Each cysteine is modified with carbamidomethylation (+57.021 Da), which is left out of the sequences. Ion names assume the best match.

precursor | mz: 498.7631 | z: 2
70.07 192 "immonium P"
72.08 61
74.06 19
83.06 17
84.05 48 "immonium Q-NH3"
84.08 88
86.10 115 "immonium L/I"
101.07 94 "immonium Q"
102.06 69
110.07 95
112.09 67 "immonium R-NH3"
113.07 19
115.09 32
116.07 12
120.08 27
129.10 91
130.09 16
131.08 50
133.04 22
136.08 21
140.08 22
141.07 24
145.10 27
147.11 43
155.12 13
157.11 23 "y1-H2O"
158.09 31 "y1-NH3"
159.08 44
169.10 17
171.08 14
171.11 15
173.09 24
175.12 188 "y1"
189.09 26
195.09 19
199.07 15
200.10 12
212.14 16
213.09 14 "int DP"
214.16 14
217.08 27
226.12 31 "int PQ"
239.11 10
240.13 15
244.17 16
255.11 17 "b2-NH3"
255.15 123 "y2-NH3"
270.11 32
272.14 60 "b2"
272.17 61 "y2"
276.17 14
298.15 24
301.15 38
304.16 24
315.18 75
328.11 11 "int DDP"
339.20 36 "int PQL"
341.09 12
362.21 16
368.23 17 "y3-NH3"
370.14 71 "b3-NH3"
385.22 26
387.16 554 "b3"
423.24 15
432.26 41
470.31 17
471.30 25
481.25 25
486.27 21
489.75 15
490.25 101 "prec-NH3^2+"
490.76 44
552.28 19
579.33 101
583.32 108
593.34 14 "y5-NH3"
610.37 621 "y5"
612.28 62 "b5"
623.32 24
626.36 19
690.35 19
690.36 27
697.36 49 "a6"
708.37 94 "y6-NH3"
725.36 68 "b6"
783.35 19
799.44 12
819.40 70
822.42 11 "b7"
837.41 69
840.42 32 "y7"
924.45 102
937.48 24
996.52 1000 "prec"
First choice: RDDPQLPR
Match confidence: confident
PTMs: none
Chemical formula: C41H69N15O14
Precursor mass error: -3.2 ppm
Intensity explained: 64%
Bond coverage: 6 of 7
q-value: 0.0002
Source protein: Phage T7 F exclusion suppressor FxsA (SRIMR7_01135, A0ABY3YS98)
Residues: 188-195
Residues the ladder does not order: P4-Q5

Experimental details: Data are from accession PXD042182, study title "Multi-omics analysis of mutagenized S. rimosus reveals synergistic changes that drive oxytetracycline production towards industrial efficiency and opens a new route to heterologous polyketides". The origin of the sample is Streptomyces rimosus subsp. rimosus. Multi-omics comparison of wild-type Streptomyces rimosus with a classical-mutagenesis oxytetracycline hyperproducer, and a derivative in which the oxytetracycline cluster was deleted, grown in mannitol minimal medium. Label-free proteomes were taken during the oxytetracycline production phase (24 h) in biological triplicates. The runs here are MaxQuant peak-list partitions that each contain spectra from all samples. Conditions of this sample: material: cells. The protease here was trypsin. The mass spectrometer used for acquisition was Q Exactive HF. Fragment peaks have been charge-reduced to 1+ wherever their charge could be determined.